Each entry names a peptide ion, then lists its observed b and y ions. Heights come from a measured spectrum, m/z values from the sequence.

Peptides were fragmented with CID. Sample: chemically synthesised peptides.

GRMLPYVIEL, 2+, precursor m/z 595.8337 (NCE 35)
<peaks>
Peak: 214.130 / 1 [b2]
Peak: 261.145 / 11 [y2]
Peak: 278.157 / 1 [b5 2+]
Peak: 345.170 / 1 [b3]
Peak: 374.229 / 10 [y3]
Peak: 409.223 / 4 [b7 2+]
Peak: 458.254 / 11 [b4]
Peak: 465.765 / 27 [b8 2+]
Peak: 473.297 / 14 [y4]
Peak: 530.286 / 100 [b9 2+]
Peak: 555.307 / 2 [b5]
Peak: 567.323 / 19 [y9 2+]
Peak: 636.360 / 1 [y5]
Peak: 718.370 / 4 [b6]
Peak: 733.413 / 9 [y6]
Peak: 817.439 / 25 [b7]
Peak: 846.497 / 1 [y7]
Peak: 930.523 / 44 [b8]
Peak: 977.538 / 1 [y8]
Peak: 1059.566 / 6 [b9]
</peaks>

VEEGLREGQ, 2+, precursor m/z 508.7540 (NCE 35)
<peaks>
Peak: 147.076 / 1 [y1]
Peak: 204.098 / 4 [y2]
Peak: 229.118 / 56 [b2]
Peak: 245.124 / 1 [y4 2+]
Peak: 301.666 / 1 [y5 2+]
Peak: 330.177 / 2 [y6 2+]
Peak: 333.140 / 6 [y3]
Peak: 342.687 / 1 [b6 2+]
Peak: 358.161 / 15 [b3]
Peak: 407.209 / 1 [b7 2+]
Peak: 415.182 / 4 [b4]
Peak: 435.719 / 3 [b8 2+]
Peak: 459.220 / 1 [y8 2+]
Peak: 489.242 / 37 [y4]
Peak: 528.266 / 10 [b5]
Peak: 602.326 / 11 [y5]
Peak: 659.347 / 52 [y6]
Peak: 684.367 / 20 [b6]
Peak: 788.390 / 100 [y7]
Peak: 813.410 / 10 [b7]
Peak: 870.432 / 16 [b8]
Peak: 917.432 / 7 [y8]
</peaks>

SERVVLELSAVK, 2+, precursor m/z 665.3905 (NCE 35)
<peaks>
Peak: 217.082 / 2 [b2]
Peak: 246.181 / 16 [y2]
Peak: 317.218 / 11 [y3]
Peak: 342.706 / 3 [b6 2+]
Peak: 373.183 / 11 [b3]
Peak: 380.234 / 1 [y7 2+]
Peak: 404.250 / 21 [y4]
Peak: 407.227 / 5 [b7 2+]
Peak: 463.769 / 8 [b8 2+]
Peak: 472.251 / 7 [b4]
Peak: 479.303 / 1 [y9 2+]
Peak: 507.285 / 9 [b9 2+]
Peak: 517.334 / 44 [y5]
Peak: 542.803 / 12 [b10 2+]
Peak: 557.353 / 38 [y10 2+]
Peak: 571.320 / 14 [b5]
Peak: 592.338 / 4 [b11 2+]
Peak: 646.377 / 12 [y6]
Peak: 684.404 / 20 [b6]
Peak: 759.461 / 17 [y7]
Peak: 813.446 / 72 [b7]
Peak: 858.529 / 11 [y8]
Peak: 926.531 / 28 [b8]
Peak: 957.598 / 20 [y9]
Peak: 1013.563 / 21 [b9]
Peak: 1084.600 / 100 [b10]
Peak: 1183.668 / 91 [b11]
Peak: 1242.742 / 1 [y11]
</peaks>

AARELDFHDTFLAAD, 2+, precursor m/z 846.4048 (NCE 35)
<peaks>
Peak: 276.119 / 1 [y3]
Peak: 299.183 / 1 [b3]
Peak: 389.203 / 2 [y4]
Peak: 402.206 / 1 [b7 2+]
Peak: 428.225 / 1 [b4]
Peak: 445.206 / 1 [y8 2+]
Peak: 470.735 / 1 [b8 2+]
Peak: 528.249 / 2 [b9 2+]
Peak: 536.271 / 2 [y5]
Peak: 541.309 / 3 [b5]
Peak: 576.254 / 1 [y10 2+]
Peak: 578.773 / 11 [b10 2+]
Peak: 637.319 / 3 [y6]
Peak: 652.307 / 15 [b11 2+]
Peak: 656.336 / 21 [b6]
Peak: 697.317 / 1 [y12 2+]
Peak: 708.849 / 59 [b12 2+]
Peak: 744.367 / 100 [b13 2+]
Peak: 752.346 / 4 [y7]
Peak: 775.368 / 3 [y13 2+]
Peak: 779.886 / 93 [b14 2+]
Peak: 803.405 / 14 [b7]
Peak: 810.886 / 6 [y14 2+]
Peak: 889.405 / 4 [y8]
Peak: 940.464 / 8 [b8]
Peak: 1036.473 / 11 [y9]
Peak: 1055.490 / 9 [b9]
Peak: 1151.500 / 2 [y10]
Peak: 1156.538 / 4 [b10]
Peak: 1264.584 / 1 [y11]
Peak: 1303.607 / 4 [b11]
Peak: 1393.627 / 1 [y12]
Peak: 1416.691 / 1 [b12]
Peak: 1487.728 / 1 [b13]
</peaks>

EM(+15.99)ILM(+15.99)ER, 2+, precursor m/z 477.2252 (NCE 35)
<peaks>
Peak: 175.119 / 50 [y1]
Peak: 277.085 / 12 [b2]
Peak: 304.162 / 51 [y2]
Peak: 339.186 / 18 [y5 2+]
Peak: 390.169 / 28 [b3]
Peak: 412.704 / 9 [y6 2+]
Peak: 451.197 / 100 [y3]
Peak: 503.253 / 4 [b4]
Peak: 564.281 / 76 [y4]
Peak: 650.289 / 2 [b5]
Peak: 677.365 / 71 [y5]
Peak: 779.331 / 16 [b6]
Peak: 824.400 / 25 [y6]
</peaks>

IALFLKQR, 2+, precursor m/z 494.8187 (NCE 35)
<peaks>
Peak: 175.119 / 4 [y1]
Peak: 185.128 / 14 [b2]
Peak: 272.682 / 2 [y4 2+]
Peak: 298.213 / 11 [b3]
Peak: 303.178 / 14 [y2]
Peak: 346.216 / 18 [y5 2+]
Peak: 402.758 / 100 [y6 2+]
Peak: 407.763 / 1 [b7 2+]
Peak: 431.272 / 31 [y3]
Peak: 438.277 / 60 [y7 2+]
Peak: 445.281 / 14 [b4]
Peak: 544.357 / 45 [y4]
Peak: 558.365 / 5 [b5]
Peak: 686.460 / 2 [b6]
Peak: 691.425 / 55 [y5]
Peak: 804.509 / 28 [y6]
Peak: 814.519 / 4 [b7]
Peak: 875.546 / 5 [y7]
</peaks>

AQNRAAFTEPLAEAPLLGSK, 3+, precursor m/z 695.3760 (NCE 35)
<peaks>
Peak: 200.103 / 1 [b2]
Peak: 202.629 / 1 [y4 2+]
Peak: 234.145 / 1 [y2]
Peak: 235.627 / 1 [b4 2+]
Peak: 259.171 / 1 [y5 2+]
Peak: 271.146 / 1 [b5 2+]
Peak: 291.166 / 5 [y3]
Peak: 314.146 / 2 [b3]
Peak: 343.216 / 1 [y7 2+]
Peak: 380.198 / 2 [b7 2+]
Peak: 404.250 / 5 [y4]
Peak: 430.722 / 6 [b8 2+]
Peak: 443.256 / 5 [y9 2+]
Peak: 470.247 / 7 [b4]
Peak: 495.244 / 18 [b9 2+]
Peak: 499.798 / 4 [y10 2+]
Peak: 517.334 / 5 [y5]
Peak: 541.284 / 2 [b5]
Peak: 543.770 / 10 [b10 2+]
Peak: 548.324 / 100 [y11 2+]
Peak: 600.312 / 32 [b11 2+]
Peak: 612.321 / 13 [b6]
Peak: 612.845 / 13 [y12 2+]
Peak: 614.387 / 30 [y6]
Peak: 635.831 / 68 [b12 2+]
Peak: 663.369 / 17 [y13 2+]
Peak: 685.424 / 45 [y7]
Peak: 700.352 / 2 [b13 2+]
Peak: 735.870 / 37 [b14 2+]
Peak: 736.903 / 9 [y14 2+]
Peak: 759.390 / 6 [b7]
Peak: 772.422 / 12 [y15 2+]
Peak: 784.397 / 4 [b15 2+]
Peak: 807.940 / 7 [y16 2+]
Peak: 814.467 / 42 [y8]
Peak: 840.939 / 7 [b16 2+]
Peak: 860.437 / 6 [b8]
Peak: 885.504 / 29 [y9]
Peak: 897.481 / 35 [b17 2+]
Peak: 925.992 / 2 [b18 2+]
Peak: 943.013 / 7 [y18 2+]
Peak: 969.508 / 12 [b19 2+]
Peak: 989.480 / 47 [b9]
Peak: 998.588 / 11 [y10]
Peak: 1086.533 / 3 [b10]
Peak: 1095.641 / 21 [y11]
Peak: 1199.617 / 2 [b11]
Peak: 1224.683 / 2 [y12]
Peak: 1270.654 / 1 [b12]
Peak: 1470.734 / 1 [b14]
Peak: 1472.800 / 1 [y14]
</peaks>

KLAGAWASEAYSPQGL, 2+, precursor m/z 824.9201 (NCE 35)
<peaks>
Peak: 242.186 / 1 [b2]
Peak: 313.223 / 3 [b3]
Peak: 317.182 / 2 [y3]
Peak: 370.245 / 2 [b4]
Peak: 414.235 / 53 [y4]
Peak: 441.282 / 7 [b5]
Peak: 501.267 / 47 [y5]
Peak: 574.790 / 1 [b11 2+]
Peak: 618.306 / 1 [b12 2+]
Peak: 627.361 / 11 [b6]
Peak: 664.330 / 11 [y6]
Peak: 666.833 / 4 [b13 2+]
Peak: 698.398 / 18 [b7]
Peak: 730.862 / 16 [b14 2+]
Peak: 735.367 / 11 [y7]
Peak: 759.373 / 21 [b15 2+]
Peak: 785.430 / 8 [b8]
Peak: 864.410 / 5 [y8]
Peak: 914.473 / 19 [b9]
Peak: 951.442 / 13 [y9]
Peak: 985.510 / 21 [b10]
Peak: 1022.479 / 9 [y10]
Peak: 1148.573 / 79 [b11]
Peak: 1208.558 / 7 [y11]
Peak: 1235.605 / 100 [b12]
Peak: 1279.595 / 1 [y12]
Peak: 1332.658 / 2 [b13]
Peak: 1336.617 / 3 [y13]
Peak: 1407.654 / 3 [y14]
Peak: 1460.717 / 1 [b14]
Peak: 1517.738 / 1 [b15]
Peak: 1520.738 / 1 [y15]
</peaks>

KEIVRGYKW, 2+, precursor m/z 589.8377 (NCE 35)
<peaks>
Peak: 205.097 / 5 [y1]
Peak: 258.145 / 3 [b2]
Peak: 277.142 / 1 [y4 2+]
Peak: 333.192 / 4 [y2]
Peak: 342.214 / 1 [b6 2+]
Peak: 355.193 / 1 [y5 2+]
Peak: 371.229 / 2 [b3]
Peak: 423.745 / 2 [b7 2+]
Peak: 461.269 / 4 [y7 2+]
Peak: 470.297 / 6 [b4]
Peak: 487.793 / 100 [b8 2+]
Peak: 496.255 / 1 [y3]
Peak: 525.790 / 14 [y8 2+]
Peak: 553.277 / 7 [y4]
Peak: 626.398 / 5 [b5]
Peak: 683.420 / 1 [b6]
Peak: 709.378 / 7 [y5]
Peak: 808.446 / 5 [y6]
Peak: 846.483 / 24 [b7]
Peak: 921.531 / 16 [y7]
Peak: 974.578 / 10 [b8]
Peak: 1050.573 / 18 [y8]
</peaks>

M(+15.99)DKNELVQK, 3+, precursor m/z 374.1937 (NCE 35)
<peaks>
Peak: 138.089 / 1 [y2 2+]
Peak: 147.113 / 83 [y1]
Peak: 187.624 / 18 [y3 2+]
Peak: 196.086 / 1 [b3 2+]
Peak: 244.166 / 29 [y4 2+]
Peak: 253.107 / 5 [b4 2+]
Peak: 263.070 / 12 [b2]
Peak: 275.171 / 73 [y2]
Peak: 308.687 / 28 [y5 2+]
Peak: 317.629 / 62 [b5 2+]
Peak: 365.708 / 68 [y6 2+]
Peak: 374.171 / 7 [b6 2+]
Peak: 374.240 / 7 [y3]
Peak: 391.165 / 11 [b3]
Peak: 423.705 / 20 [b7 2+]
Peak: 429.756 / 24 [y7 2+]
Peak: 487.269 / 100 [y8 2+]
Peak: 487.324 / 100 [y4]
Peak: 487.734 / 100 [b8 2+]
Peak: 505.208 / 15 [b4]
Peak: 616.366 / 5 [y5]
Peak: 634.250 / 68 [b5]
Peak: 730.409 / 6 [y6]
Peak: 747.334 / 12 [b6]
Peak: 846.403 / 3 [b7]
Peak: 858.504 / 1 [y7]
</peaks>

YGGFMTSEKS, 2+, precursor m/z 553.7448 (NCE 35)
<peaks>
Peak: 221.092 / 33 [b2]
Peak: 234.145 / 49 [y2]
Peak: 276.137 / 1 [y5 2+]
Peak: 278.114 / 23 [b3]
Peak: 341.657 / 3 [y6 2+]
Peak: 363.187 / 16 [y3]
Peak: 415.192 / 4 [y7 2+]
Peak: 425.182 / 28 [b4]
Peak: 443.702 / 9 [y8 2+]
Peak: 450.219 / 49 [y4]
Peak: 501.223 / 28 [b9 2+]
Peak: 657.270 / 24 [b6]
Peak: 682.308 / 95 [y6]
Peak: 744.302 / 10 [b7]
Peak: 829.376 / 20 [y7]
Peak: 873.345 / 100 [b8]
Peak: 886.398 / 85 [y8]
Peak: 943.419 / 50 [y9]
Peak: 1001.440 / 21 [b9]
</peaks>

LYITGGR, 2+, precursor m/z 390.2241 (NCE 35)
<peaks>
Peak: 175.119 / 3 [y1]
Peak: 232.140 / 1 [y2]
Peak: 252.150 / 2 [y5 2+]
Peak: 277.155 / 70 [b2]
Peak: 289.162 / 12 [y3]
Peak: 333.682 / 1 [y6 2+]
Peak: 491.286 / 7 [b4]
Peak: 503.294 / 100 [y5]
Peak: 548.308 / 1 [b5]
Peak: 605.329 / 1 [b6]
Peak: 666.357 / 4 [y6]
</peaks>

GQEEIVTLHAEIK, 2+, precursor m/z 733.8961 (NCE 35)
<peaks>
Peak: 260.197 / 10 [y2]
Peak: 315.130 / 4 [b3]
Peak: 389.239 / 3 [y3]
Peak: 406.237 / 1 [y7 2+]
Peak: 444.173 / 9 [b4]
Peak: 455.771 / 3 [y8 2+]
Peak: 460.277 / 19 [y4]
Peak: 504.261 / 3 [b9 2+]
Peak: 512.313 / 6 [y9 2+]
Peak: 557.257 / 14 [b5]
Peak: 576.835 / 5 [y10 2+]
Peak: 597.336 / 45 [y5]
Peak: 604.301 / 4 [b11 2+]
Peak: 641.356 / 34 [y11 2+]
Peak: 656.325 / 12 [b6]
Peak: 660.843 / 3 [b12 2+]
Peak: 705.385 / 11 [y12 2+]
Peak: 710.420 / 28 [y6]
Peak: 757.373 / 4 [b7]
Peak: 811.467 / 79 [y7]
Peak: 870.457 / 10 [b8]
Peak: 910.536 / 100 [y8]
Peak: 1007.516 / 18 [b9]
Peak: 1023.620 / 39 [y9]
Peak: 1078.553 / 11 [b10]
Peak: 1152.662 / 20 [y10]
Peak: 1207.595 / 35 [b11]
Peak: 1281.705 / 17 [y11]
Peak: 1320.679 / 20 [b12]
</peaks>